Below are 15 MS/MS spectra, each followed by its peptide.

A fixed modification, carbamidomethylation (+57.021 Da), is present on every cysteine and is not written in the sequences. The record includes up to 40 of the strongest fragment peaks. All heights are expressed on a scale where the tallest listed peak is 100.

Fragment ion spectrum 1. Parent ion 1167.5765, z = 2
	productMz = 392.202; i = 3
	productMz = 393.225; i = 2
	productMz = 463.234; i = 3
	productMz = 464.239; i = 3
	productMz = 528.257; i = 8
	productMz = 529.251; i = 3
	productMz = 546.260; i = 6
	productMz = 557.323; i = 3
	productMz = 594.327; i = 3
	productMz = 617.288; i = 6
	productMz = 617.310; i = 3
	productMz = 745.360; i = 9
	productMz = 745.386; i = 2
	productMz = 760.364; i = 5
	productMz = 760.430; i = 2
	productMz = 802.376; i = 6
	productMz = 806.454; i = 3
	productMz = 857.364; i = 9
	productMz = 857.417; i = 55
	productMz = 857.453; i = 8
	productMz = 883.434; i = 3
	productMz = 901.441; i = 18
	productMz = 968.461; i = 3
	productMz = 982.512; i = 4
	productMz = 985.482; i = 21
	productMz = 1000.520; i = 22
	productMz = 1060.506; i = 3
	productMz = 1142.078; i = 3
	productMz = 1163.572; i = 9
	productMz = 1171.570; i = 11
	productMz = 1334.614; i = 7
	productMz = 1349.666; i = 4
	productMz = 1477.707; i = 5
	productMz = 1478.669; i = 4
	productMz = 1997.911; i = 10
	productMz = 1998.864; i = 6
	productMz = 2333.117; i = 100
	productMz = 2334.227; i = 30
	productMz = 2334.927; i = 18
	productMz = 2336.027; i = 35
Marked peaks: y3+ = 392.202; y4+ = 463.234; y7+ = 760.364; y8+ = 857.417; y9+ = 985.482; y10+ = 1171.570; y11+ = 1334.614; y19++ = 1060.506; b5+ = 546.260; b6+ = 617.288; b7+ = 745.360; b8+ = 802.376; b9+ = 901.441; b10+ = 1000.520; b11+ = 1163.572; b12+ = 1349.666; b13+ = 1477.707; y9-NH3+ = 968.461; b5-H2O+ = 528.257; b9-H2O+ = 883.434; b10-H2O+ = 982.512
Peptide: DVMSLAQGVVYWQPPEAAMNK [confident]

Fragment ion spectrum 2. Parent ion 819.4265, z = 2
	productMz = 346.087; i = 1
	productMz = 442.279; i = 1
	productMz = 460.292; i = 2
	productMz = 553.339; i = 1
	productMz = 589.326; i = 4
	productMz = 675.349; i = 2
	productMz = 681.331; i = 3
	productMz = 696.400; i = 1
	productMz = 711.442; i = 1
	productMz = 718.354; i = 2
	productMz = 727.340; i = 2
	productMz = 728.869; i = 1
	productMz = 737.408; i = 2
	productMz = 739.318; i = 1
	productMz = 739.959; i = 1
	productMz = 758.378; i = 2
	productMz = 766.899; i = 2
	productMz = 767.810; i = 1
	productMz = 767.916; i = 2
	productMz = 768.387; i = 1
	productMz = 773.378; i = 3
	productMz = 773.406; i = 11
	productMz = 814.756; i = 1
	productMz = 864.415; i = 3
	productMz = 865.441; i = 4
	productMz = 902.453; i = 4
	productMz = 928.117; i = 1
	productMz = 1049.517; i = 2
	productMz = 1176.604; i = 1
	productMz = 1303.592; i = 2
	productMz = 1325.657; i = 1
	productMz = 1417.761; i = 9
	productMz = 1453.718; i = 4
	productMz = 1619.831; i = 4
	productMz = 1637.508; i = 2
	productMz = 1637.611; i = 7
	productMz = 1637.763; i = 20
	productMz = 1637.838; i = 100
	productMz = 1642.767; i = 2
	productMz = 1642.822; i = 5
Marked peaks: y7+ = 773.406; y8+ = 902.453; y9+ = 1049.517; y12+ = 1453.718; b4+ = 460.292; b5+ = 589.326; b7+ = 865.441; b10+ = 1176.604; b12+ = 1417.761; b13++ = 766.899; y12-H2O++ = 718.354; b4-H2O+ = 442.279; b13-NH3++ = 758.378; prec+ = 1637.838
Peptide: AIKFEFEPVDKLDS [confident]

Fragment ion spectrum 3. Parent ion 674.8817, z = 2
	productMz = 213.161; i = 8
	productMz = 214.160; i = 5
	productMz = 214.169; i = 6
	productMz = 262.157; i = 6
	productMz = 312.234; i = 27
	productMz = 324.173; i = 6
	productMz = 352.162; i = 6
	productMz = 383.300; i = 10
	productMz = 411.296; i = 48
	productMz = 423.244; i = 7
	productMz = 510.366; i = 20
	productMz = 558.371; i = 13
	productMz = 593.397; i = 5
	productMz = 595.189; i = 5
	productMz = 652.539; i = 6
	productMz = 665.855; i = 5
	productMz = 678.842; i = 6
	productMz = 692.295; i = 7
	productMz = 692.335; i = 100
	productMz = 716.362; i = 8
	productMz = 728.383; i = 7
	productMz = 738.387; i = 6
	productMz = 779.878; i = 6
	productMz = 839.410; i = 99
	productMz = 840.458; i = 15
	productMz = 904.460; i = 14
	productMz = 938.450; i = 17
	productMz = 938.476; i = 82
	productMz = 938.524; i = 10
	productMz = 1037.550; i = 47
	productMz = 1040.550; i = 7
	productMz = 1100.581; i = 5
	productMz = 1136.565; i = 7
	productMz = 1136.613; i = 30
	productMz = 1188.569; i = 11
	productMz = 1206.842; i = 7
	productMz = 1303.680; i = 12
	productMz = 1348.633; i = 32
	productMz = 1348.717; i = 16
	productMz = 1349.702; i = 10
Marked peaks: y6+ = 692.335; y7+ = 839.410; y8+ = 938.476; y9+ = 1037.550; y10+ = 1136.613; b2+ = 213.161; b3+ = 312.234; b4+ = 411.296; b5+ = 510.366; a4+ = 383.300
Peptide: LVVVVFPSFGER [probable]

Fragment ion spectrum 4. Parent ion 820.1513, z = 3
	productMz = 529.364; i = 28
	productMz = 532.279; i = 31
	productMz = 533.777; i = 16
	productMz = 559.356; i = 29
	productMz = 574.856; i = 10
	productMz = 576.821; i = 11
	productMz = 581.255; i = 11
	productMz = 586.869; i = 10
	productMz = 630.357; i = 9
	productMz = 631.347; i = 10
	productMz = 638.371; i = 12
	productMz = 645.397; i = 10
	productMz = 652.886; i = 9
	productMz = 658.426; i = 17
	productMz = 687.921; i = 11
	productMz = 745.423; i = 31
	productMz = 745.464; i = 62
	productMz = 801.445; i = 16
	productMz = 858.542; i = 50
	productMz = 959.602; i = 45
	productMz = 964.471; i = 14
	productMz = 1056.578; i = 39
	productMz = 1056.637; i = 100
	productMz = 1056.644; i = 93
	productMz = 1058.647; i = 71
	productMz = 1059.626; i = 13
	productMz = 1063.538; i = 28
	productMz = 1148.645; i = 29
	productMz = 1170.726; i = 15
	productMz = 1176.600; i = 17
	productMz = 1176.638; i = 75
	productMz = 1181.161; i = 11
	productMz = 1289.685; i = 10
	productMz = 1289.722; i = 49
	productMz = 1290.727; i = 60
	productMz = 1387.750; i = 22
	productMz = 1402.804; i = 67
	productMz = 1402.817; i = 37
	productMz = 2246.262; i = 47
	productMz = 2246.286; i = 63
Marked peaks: y5+ = 559.356; y6+ = 658.426; y7+ = 745.464; y8+ = 858.542; y10+ = 1056.644; y21+ = 2246.286; b10++ = 532.279; b11+ = 1176.638; b12+ = 1289.722; b13+ = 1402.804; a11+ = 1148.645; b12+ M+1 = 1290.727
Peptide: VLGNVDTLHNILIPTLSVLSIAR [probable]

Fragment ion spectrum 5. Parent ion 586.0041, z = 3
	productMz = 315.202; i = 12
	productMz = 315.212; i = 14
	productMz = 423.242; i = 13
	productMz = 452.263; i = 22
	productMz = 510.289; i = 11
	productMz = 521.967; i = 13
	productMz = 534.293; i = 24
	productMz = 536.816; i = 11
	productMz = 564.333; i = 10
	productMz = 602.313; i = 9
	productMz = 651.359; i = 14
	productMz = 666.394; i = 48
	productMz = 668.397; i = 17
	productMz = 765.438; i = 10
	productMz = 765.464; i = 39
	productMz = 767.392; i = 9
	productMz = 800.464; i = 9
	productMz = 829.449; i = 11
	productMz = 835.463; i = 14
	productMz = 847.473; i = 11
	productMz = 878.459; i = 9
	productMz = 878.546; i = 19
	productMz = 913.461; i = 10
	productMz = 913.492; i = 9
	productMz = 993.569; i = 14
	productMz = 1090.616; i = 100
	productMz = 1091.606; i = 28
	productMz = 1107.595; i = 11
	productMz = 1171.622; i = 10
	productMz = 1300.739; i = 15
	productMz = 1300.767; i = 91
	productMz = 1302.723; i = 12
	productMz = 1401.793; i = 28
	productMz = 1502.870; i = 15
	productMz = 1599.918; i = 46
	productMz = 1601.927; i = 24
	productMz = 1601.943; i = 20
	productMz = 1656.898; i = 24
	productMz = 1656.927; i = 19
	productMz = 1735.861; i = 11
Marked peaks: y3+ = 315.202; y4+ = 452.263; y7+ = 765.464; y8+ = 878.546; y9+ = 993.569; y12+ = 1300.767; y13+ = 1401.793; y14+ = 1502.870; y15+ = 1599.918; y15++ = 800.464; y16+ = 1656.927; b7+ = 666.394; b9+ = 878.459; b11+ = 1090.616; y10-H2O++ = 536.816; int PTTPL = 510.289
Peptide: VGPTTPLPDLVTIHAPK [confident]

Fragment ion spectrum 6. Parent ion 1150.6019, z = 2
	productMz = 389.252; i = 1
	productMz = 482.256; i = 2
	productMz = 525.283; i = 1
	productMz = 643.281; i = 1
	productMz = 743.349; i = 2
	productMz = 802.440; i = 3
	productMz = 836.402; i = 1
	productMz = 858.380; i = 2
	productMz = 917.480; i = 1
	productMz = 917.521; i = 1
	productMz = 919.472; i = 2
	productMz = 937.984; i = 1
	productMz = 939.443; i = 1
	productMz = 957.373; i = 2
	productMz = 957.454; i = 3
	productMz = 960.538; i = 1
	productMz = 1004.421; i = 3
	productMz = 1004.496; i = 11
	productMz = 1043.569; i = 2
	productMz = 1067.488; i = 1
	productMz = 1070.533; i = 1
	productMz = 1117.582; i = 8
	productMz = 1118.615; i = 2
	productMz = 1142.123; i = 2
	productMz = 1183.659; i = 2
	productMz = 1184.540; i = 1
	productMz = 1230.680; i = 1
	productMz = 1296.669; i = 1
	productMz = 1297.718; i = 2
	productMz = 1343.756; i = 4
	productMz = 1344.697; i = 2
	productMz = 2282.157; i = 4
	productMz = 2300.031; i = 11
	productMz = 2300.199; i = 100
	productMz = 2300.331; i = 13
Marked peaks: y3+ = 389.252; y7+ = 802.440; y8+ = 917.480; y9+ = 1004.496; y10+ = 1117.582; y11+ = 1230.680; y12+ = 1343.756; b8+ = 743.349; b9+ = 858.380; b10+ = 957.454; b11+ = 1070.533; b5-H2O+ = 482.256; b10-H2O+ = 939.443; prec+ = 2300.199
Peptide: ESLGLGDADVLLLSDGNLELTR [probable]

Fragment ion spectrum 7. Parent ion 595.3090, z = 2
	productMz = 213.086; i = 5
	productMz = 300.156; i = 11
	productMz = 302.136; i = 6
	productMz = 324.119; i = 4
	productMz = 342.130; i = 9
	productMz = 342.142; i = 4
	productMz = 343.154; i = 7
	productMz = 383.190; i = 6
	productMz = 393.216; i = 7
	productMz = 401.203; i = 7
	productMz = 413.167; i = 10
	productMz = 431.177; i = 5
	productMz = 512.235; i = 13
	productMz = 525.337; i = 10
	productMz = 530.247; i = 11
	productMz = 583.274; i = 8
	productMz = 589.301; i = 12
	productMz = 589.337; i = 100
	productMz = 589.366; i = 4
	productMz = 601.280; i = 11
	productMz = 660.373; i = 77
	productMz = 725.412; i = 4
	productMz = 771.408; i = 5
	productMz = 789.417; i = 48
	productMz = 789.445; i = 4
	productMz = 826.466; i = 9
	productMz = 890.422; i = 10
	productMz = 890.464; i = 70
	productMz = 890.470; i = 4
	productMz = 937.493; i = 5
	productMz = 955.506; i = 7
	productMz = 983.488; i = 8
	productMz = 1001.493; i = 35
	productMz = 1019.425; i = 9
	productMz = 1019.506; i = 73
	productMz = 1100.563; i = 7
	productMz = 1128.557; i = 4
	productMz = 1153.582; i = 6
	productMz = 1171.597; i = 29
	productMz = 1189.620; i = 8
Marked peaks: y3+ = 393.216; y5+ = 589.337; y6+ = 660.373; y7+ = 789.417; y8+ = 890.464; y9+ = 1019.506; b3+ = 300.156; b4+ = 401.203; b5+ = 530.247; b6+ = 601.280; y5-CH4SO+ = 525.337; y7-H2O+ = 771.408; y8-CH4SO+ = 826.466; y9-CH4SO+ = 955.506; y9-H2O+ = 1001.493; y10-H2O+ = 1100.563; b4-H2O+ = 383.190; b5-H2O+ = 512.235; b6-H2O+ = 583.274; int TEA = 302.136; int ETEA = 431.177
Peptide: AVETEAPVM[Oxidation]VK [confident]

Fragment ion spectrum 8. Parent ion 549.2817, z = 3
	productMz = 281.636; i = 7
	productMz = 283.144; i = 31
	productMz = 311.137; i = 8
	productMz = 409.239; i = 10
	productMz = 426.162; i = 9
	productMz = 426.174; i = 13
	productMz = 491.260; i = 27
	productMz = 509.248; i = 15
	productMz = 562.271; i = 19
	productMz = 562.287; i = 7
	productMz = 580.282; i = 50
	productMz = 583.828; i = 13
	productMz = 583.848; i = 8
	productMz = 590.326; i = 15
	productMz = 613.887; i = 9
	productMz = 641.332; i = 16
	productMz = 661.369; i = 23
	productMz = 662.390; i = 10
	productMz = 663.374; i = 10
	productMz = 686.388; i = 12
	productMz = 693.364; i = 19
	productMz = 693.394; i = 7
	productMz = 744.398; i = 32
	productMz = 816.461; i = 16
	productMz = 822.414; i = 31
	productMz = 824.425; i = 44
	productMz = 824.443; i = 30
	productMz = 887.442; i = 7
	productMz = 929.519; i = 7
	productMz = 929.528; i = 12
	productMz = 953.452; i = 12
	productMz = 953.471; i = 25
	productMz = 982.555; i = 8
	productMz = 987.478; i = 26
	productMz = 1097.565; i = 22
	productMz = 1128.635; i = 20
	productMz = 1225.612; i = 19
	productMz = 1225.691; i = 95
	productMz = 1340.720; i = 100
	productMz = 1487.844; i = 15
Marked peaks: y4+ = 491.260; y5+ = 590.326; y6+ = 661.369; y7+ = 824.425; y8+ = 953.471; y12++ = 641.332; b6+ = 509.248; b7+ = 580.282; b8+ = 693.364; b9+ = 822.414; b7-H2O+ = 562.271; b7-H2O++ = 281.636
Peptide: HAGVGSAIEYAVCALK [confident]

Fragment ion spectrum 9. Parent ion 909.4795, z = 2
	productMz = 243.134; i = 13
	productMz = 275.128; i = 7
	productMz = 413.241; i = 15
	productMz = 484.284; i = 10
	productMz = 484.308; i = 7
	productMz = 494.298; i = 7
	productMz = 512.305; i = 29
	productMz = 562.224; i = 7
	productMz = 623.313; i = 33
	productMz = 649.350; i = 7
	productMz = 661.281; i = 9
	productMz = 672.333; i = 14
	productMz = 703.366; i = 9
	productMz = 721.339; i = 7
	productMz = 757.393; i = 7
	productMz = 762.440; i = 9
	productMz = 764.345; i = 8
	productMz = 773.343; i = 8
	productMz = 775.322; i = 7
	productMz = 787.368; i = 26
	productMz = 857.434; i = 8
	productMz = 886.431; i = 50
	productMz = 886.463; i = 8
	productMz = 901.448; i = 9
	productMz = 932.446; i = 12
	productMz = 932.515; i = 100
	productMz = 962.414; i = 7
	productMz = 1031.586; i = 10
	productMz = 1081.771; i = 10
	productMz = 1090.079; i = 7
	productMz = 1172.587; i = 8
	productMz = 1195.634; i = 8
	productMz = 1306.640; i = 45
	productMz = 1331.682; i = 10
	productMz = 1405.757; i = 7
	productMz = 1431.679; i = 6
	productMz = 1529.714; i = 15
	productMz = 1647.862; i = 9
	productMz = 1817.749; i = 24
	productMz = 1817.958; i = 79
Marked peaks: y5+ = 623.313; y8+ = 932.515; y9+ = 1031.586; y11+ = 1306.640; y12++ = 703.366; b4+ = 413.241; b5+ = 512.305; b6+ = 672.333; b7+ = 787.368; b8+ = 886.431; b11+ = 1195.634; b5-H2O+ = 494.298; a5+ = 484.308; int LE = 243.134
Peptide: GILEVCDVPLVSVDFR [probable]

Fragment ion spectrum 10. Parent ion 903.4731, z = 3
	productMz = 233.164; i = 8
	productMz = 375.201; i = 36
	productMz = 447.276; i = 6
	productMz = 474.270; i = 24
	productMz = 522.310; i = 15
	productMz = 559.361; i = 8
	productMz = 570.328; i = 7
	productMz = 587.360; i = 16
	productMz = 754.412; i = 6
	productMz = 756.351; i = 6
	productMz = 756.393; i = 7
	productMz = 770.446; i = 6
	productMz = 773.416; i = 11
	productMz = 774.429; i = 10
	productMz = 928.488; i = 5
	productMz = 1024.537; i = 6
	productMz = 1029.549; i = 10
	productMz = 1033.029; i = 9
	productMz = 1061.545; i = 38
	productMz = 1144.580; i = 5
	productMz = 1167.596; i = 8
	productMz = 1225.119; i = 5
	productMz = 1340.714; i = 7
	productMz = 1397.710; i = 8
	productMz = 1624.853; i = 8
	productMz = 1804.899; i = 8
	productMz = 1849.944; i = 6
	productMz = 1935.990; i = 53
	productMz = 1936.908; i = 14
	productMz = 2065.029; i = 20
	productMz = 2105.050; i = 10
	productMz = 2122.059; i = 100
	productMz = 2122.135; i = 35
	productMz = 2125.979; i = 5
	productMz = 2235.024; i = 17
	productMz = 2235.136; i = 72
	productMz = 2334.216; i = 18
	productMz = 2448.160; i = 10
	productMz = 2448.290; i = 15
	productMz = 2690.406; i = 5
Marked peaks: y4+ = 522.310; y6+ = 770.446; y8+ = 928.488; y9+ = 1029.549; y10+ = 1144.580; y12+ = 1340.714; y13+ = 1397.710; y15+ = 1624.853; y18+ = 1935.990; y19+ = 2065.029; y19++ = 1033.029; y20+ = 2122.059; y20++ = 1061.545; y21+ = 2235.136; y22+ = 2334.216; y22++ = 1167.596; y23+ = 2448.290; b3+ = 375.201; b4+ = 474.270; b5+ = 587.360; b7+ = 773.416; y20-NH3+ = 2105.050; b5-NH3+ = 570.328; b7-NH3+ = 756.393; b18-H2O+ = 1849.944; a2+ = 233.164; a5+ = 559.361
Peptide: IFNVLGEPVDNLGPVDTSATFPIHR [confident]

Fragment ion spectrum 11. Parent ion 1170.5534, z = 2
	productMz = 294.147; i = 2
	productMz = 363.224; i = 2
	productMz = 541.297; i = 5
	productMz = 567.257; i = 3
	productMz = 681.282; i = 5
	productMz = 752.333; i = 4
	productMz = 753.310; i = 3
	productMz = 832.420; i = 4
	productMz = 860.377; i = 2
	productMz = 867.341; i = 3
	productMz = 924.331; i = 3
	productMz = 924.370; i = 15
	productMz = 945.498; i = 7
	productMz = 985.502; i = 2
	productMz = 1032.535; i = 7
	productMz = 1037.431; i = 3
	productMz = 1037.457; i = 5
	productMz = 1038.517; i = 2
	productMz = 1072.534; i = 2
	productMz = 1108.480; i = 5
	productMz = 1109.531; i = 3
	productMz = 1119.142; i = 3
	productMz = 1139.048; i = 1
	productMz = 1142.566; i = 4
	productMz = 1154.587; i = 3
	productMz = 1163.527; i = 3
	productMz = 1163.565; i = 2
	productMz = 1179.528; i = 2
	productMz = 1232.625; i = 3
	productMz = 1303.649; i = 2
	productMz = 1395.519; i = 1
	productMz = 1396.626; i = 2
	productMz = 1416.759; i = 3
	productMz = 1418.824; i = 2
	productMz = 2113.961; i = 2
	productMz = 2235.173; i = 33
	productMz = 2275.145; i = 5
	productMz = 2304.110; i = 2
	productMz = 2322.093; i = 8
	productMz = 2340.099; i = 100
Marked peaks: y2+ = 294.147; y6+ = 681.282; y7+ = 752.333; y8+ = 867.341; y9+ = 924.370; y10+ = 1037.457; y11+ = 1108.480; y12+ = 1179.528; b5+ = 541.297; b7+ = 832.420; b8+ = 945.498; b9+ = 1032.535; b11+ = 1232.625; b12+ = 1303.649; b13+ = 1416.759; y9-CH4SO+ = 860.377; prec+ = 2340.099
Peptide: VQLAEQYLSEAALGDANSDAM[Oxidation]K [confident]

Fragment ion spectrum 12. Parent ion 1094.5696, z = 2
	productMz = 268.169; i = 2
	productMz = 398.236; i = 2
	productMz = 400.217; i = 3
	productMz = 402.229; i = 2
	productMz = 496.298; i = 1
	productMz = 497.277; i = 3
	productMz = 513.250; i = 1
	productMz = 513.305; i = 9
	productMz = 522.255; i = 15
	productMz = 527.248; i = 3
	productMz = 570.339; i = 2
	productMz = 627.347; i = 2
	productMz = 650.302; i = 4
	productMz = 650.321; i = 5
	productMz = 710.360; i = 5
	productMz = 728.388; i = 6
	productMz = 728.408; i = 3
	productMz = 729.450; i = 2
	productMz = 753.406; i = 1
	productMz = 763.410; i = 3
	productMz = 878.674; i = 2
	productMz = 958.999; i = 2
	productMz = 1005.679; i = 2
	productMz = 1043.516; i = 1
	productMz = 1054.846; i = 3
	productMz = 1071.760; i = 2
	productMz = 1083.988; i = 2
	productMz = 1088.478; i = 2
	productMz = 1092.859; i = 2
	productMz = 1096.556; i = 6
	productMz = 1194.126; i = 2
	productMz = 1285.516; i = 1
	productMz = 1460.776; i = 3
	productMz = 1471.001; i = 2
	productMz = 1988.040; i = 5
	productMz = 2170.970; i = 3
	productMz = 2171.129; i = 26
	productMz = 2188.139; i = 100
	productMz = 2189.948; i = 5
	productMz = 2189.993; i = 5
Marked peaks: y4+ = 522.255; y5+ = 650.321; y6+ = 763.410; y13+ = 1460.776; y17++ = 958.999; y18+ = 1988.040; b4+ = 400.217; b5+ = 513.305; b6+ = 627.347; b7+ = 728.388
Peptide: SIAQINTPDATSLLIQPYDK [probable]

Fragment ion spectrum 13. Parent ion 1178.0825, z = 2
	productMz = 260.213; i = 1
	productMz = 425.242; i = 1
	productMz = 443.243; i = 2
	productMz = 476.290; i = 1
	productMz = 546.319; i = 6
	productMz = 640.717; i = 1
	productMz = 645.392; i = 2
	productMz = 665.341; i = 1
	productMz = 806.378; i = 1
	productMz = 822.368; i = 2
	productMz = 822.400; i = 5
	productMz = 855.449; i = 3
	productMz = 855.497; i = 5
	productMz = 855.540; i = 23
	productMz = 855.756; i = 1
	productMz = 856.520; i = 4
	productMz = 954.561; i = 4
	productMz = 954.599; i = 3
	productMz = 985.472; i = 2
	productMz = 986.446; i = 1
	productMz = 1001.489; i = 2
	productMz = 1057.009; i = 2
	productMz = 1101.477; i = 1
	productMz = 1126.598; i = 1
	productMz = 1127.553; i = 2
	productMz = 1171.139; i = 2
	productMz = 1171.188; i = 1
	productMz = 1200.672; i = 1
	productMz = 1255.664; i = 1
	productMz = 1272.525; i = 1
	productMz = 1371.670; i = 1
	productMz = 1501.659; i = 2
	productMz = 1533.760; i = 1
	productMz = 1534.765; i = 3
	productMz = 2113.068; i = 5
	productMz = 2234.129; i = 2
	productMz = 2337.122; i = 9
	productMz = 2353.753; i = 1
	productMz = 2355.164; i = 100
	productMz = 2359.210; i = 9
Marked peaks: y6+ = 546.319; y7+ = 645.392; y9+ = 855.540; y10+ = 954.599; y15+ = 1533.760; y20+ = 2113.068; y20++ = 1057.009; b4+ = 443.243; b7+ = 822.400; b11+ = 1272.525; b4-H2O+ = 425.242; prec+ = 2355.164
Peptide: ELLSSYEYDGDEVPIVAGSALK [probable]

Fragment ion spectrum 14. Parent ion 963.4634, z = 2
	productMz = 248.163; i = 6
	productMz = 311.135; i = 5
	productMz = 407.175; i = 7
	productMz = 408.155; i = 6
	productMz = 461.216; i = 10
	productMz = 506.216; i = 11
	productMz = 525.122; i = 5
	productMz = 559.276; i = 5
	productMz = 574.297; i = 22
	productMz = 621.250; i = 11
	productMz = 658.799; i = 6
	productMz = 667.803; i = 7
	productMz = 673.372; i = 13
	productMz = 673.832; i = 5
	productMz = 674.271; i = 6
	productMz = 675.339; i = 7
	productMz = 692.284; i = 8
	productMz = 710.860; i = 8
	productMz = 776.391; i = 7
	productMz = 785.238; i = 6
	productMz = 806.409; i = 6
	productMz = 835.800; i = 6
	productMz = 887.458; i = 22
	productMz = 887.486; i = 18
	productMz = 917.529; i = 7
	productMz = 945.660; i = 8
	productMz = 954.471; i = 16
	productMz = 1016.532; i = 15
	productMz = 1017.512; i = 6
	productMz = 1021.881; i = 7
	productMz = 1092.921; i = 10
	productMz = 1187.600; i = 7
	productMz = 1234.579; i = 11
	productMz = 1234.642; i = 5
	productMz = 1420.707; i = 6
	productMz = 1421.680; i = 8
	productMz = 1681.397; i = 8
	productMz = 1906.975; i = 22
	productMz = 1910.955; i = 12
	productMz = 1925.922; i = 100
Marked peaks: y5+ = 574.297; y6+ = 673.372; y8+ = 887.486; y9+ = 1016.532; y11+ = 1234.642; y13+ = 1420.707; y13++ = 710.860; b5+ = 506.216; b6+ = 621.250; b7+ = 692.284; b7-H2O+ = 674.271; prec-H2O++ = 954.471; prec+ = 1925.922
Peptide: SFGDVDAFAETLVNGLDR [probable]

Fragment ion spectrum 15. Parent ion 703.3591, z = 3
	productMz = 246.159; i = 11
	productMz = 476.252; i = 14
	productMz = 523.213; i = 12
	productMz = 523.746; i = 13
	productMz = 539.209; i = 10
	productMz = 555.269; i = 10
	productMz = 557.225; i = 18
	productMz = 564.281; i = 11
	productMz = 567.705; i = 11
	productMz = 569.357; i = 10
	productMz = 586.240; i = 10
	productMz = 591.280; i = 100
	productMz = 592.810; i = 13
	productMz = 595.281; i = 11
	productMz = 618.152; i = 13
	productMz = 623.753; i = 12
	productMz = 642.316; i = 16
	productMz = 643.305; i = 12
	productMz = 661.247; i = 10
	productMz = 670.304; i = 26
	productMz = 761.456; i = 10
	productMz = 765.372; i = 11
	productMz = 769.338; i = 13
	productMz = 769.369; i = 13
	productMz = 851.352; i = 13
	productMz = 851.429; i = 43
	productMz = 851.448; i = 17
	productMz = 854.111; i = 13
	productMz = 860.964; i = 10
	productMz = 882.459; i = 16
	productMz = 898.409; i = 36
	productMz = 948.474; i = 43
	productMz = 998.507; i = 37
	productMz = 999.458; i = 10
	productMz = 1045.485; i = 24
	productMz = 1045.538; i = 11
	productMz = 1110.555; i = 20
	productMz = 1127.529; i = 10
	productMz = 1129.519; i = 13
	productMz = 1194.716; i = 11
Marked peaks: y2+ = 246.159; y4+ = 476.252; y5+ = 591.280; y7+ = 851.429; y8+ = 998.507; y9+ = 1127.529; y9++ = 564.281; y17++ = 948.474; b8+ = 769.369; b9+ = 882.459; b11+ = 1110.555; y9-H2O++ = 555.269; int PDTDAG = 557.225
Peptide: VIPDTDAGLVEFFLDTEAR [probable]

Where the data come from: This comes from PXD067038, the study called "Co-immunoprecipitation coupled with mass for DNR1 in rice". The sample analysed here came from Oryza sativa. The study seeks protein interactors of DNR1, a rice factor regulating nitrogen use efficiency. DNR1-Flag was immunoprecipitated from transgenic rice lines and co-purified proteins were identified by mass spectrometry. Sample details: strain: Zhonghua 11; genotype: pAct::DNR1-Flag transgenic; treatment: anti-Flag co-immunoprecipitation of DNR1-Flag; extract: anti-Flag immunoprecipitate, gel band. Proteins were subjected to digestion with trypsin. The mass spectrometer used was autoflex, with CID as the fragmentation method.